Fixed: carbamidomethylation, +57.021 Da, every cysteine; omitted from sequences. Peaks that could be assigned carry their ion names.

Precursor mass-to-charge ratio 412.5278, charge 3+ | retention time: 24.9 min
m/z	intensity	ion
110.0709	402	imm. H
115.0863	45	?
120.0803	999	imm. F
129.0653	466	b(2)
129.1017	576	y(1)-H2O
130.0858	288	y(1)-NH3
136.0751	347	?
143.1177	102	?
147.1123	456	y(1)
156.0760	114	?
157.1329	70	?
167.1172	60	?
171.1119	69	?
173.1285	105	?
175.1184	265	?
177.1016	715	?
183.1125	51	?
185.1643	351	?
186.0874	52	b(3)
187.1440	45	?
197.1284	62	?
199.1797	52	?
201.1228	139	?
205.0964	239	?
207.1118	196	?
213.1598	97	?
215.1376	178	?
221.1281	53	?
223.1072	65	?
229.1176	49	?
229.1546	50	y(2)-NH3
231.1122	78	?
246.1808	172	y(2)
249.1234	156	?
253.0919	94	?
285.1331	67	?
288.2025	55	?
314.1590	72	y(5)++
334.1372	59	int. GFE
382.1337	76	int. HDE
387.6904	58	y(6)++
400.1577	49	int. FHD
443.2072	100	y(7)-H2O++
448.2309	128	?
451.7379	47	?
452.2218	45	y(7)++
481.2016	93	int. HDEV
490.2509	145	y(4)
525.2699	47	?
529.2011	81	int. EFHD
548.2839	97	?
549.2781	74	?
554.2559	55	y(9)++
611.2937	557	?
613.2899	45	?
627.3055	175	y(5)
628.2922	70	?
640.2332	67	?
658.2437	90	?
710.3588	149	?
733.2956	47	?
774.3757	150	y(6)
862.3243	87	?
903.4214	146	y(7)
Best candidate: GAGFEFHDEVK [99%]
Modifications: none
Molecular formula: C56H78N14O18
Calculated monoisotopic mass: 1234.5619 Da
Backbone bonds with an ion: 8 of 10
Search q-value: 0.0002
Order not fixed by the main ion series: G1-A2, D8-E9

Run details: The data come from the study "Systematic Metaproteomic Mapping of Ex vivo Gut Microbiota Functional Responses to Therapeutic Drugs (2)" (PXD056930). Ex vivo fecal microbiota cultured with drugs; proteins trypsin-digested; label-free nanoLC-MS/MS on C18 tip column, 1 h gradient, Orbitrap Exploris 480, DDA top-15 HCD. Sample details: organism: human gut metagenome; material: feces (ex vivo cultured gut microbiota). The proteins underwent trypsin digestion. Mass spectrometer Orbitrap Exploris 480, fragmentation HCD.